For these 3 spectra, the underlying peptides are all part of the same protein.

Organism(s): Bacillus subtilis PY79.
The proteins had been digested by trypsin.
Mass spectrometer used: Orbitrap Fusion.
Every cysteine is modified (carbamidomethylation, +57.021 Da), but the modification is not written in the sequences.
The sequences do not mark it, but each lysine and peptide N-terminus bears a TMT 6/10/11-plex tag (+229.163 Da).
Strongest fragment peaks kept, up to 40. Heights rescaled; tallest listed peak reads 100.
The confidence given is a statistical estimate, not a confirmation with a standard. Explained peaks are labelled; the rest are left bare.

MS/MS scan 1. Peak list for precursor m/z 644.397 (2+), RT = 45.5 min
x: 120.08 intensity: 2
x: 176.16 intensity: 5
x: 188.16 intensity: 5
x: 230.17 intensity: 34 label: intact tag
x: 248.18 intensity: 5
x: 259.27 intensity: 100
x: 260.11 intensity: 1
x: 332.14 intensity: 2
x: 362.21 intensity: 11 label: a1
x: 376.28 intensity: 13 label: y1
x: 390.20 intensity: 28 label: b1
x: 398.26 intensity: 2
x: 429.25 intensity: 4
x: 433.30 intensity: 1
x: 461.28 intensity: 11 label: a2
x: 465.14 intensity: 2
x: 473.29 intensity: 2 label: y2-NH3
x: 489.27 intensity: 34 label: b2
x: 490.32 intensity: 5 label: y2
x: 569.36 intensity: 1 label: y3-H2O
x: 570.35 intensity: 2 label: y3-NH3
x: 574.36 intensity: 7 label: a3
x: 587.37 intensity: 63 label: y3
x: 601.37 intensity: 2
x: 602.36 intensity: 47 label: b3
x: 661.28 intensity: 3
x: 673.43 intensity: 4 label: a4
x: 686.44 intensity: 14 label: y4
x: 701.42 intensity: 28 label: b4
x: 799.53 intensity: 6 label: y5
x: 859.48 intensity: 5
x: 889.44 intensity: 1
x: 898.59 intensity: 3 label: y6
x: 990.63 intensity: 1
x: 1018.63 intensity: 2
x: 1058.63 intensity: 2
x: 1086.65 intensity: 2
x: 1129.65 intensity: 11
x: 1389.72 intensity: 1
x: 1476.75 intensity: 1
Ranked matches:
#1 CVIVPNK	confident

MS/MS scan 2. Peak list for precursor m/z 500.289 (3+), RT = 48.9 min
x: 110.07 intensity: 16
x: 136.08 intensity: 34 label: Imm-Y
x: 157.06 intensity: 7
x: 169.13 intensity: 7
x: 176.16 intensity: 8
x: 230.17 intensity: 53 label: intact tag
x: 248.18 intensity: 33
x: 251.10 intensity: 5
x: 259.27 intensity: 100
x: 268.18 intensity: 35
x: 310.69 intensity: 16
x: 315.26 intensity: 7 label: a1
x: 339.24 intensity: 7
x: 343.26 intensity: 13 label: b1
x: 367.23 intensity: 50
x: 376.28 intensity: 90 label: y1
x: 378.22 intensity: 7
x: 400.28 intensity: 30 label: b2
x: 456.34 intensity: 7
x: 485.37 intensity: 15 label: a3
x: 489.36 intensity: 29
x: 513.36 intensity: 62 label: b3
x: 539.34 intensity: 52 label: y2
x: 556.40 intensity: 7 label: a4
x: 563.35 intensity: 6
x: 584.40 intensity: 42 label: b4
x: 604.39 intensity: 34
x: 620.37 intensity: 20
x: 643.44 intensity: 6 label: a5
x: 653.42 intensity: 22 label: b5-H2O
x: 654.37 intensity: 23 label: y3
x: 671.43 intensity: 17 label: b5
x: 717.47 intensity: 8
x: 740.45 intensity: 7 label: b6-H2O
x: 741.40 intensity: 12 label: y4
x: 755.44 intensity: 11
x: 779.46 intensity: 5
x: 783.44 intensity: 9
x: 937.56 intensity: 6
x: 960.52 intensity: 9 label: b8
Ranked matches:
#1 IGLASSSDYK	confident

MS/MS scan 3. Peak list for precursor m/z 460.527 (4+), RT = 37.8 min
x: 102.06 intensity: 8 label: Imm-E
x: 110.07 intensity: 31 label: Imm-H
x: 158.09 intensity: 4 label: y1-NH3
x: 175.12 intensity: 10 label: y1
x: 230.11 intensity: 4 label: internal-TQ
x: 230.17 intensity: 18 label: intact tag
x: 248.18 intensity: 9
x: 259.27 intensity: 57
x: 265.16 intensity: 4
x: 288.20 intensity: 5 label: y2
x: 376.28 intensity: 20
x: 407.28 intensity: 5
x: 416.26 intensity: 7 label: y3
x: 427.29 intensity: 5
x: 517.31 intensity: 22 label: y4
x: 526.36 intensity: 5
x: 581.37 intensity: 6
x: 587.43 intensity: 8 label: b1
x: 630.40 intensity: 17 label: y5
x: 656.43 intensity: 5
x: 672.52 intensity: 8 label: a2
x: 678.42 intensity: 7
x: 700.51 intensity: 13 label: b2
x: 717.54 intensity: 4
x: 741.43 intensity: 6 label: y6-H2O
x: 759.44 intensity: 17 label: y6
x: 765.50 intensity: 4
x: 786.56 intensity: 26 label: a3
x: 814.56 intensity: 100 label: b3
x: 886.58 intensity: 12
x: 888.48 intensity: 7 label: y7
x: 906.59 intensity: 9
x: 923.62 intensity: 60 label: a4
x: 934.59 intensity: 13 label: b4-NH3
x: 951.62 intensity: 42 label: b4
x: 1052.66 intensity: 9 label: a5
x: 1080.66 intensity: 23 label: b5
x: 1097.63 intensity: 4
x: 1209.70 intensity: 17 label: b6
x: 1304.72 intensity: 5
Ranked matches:
#1 KLNHEELTQLR	confident

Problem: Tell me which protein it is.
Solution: Putative phosphatase YhcW (yhcW, P54607).

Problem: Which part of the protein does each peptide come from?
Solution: KLNHEELTQLR (63-73), IGLASSSDYK (104-113), CVIVPNK (181-187).

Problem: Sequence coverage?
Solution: Residue count: 28 covered of 220 total (13%).